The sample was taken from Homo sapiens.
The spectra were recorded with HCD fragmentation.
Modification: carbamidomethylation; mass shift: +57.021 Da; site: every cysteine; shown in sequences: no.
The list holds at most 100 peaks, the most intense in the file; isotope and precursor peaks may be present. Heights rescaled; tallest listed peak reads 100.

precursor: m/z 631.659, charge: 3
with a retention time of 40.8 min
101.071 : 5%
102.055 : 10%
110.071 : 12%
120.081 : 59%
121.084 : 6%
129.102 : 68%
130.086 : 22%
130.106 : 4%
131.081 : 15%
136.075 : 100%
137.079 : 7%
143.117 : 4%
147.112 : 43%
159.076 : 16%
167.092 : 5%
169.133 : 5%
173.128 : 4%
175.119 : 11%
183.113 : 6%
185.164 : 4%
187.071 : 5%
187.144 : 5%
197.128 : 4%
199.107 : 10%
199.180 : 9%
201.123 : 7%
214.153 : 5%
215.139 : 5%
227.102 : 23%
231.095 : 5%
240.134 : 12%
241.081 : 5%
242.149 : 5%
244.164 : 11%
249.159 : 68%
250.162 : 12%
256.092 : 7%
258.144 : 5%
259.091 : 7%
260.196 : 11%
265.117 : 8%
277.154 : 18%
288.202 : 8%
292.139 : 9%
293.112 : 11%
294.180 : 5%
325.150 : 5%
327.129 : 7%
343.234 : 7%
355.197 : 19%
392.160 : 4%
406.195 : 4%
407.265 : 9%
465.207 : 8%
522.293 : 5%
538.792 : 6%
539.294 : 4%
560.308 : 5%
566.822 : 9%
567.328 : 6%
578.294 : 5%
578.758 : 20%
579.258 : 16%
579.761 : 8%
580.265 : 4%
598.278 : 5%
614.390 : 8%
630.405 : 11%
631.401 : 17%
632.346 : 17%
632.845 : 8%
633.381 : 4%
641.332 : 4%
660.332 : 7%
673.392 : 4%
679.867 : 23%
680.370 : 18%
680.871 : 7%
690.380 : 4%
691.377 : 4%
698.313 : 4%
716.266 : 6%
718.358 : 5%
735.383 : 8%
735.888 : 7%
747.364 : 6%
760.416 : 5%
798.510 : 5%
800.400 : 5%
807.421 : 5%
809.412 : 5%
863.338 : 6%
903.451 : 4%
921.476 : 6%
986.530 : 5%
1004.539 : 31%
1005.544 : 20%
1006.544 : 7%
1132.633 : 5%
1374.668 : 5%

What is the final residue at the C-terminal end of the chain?
Lysine, symbol K.

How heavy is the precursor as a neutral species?
The expression (m/z − 1.00728) × 3 evaluates to 1891.955 Da.

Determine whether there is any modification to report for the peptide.
No reportable modification.

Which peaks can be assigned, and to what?
136.075 imm(Y); 249.159 a2+; 129.102 y1-H2O+; 120.081 imm(F); 147.112 y1+; 1004.539 y9+; 227.102 int. EP; 679.867 y12++; 130.086 y1-NH3+; 1005.544 y9+ iso1; 355.197 int. PEK; 680.370 y12++ iso1; 277.154 b2+; 159.076 int. SA; 131.081 int. SA-CO; 250.162 a2+ iso1; 240.134 int. EK-H2O; 260.196 y2+; 293.112 int. YE; 102.055 imm(E); 199.107 int. EP-CO; 566.822 y10++; 407.265 y3+; 265.117 int. YE-CO; 735.383 y13-H2O++; 259.091 int. EE; 735.888 y13-H2O++ iso1; 137.079 imm(Y) iso1; 680.871 y12++ iso2; 1006.544 y9+ iso2; 567.328 y10++ iso1; 121.084 imm(F) iso1; 800.400 y14-NH3++; 258.144 int. EK; 231.095 int. EE-CO; 986.530 y9-H2O+; 241.081 int. EE-H2O; 522.293 y4+; 598.278 int. PNSALD; 1132.633 y10+; 130.106 y1-H2O+ iso1; 406.195 b3+

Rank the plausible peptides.
LYEEPEKPNSALDFLK
Confidence: 0.99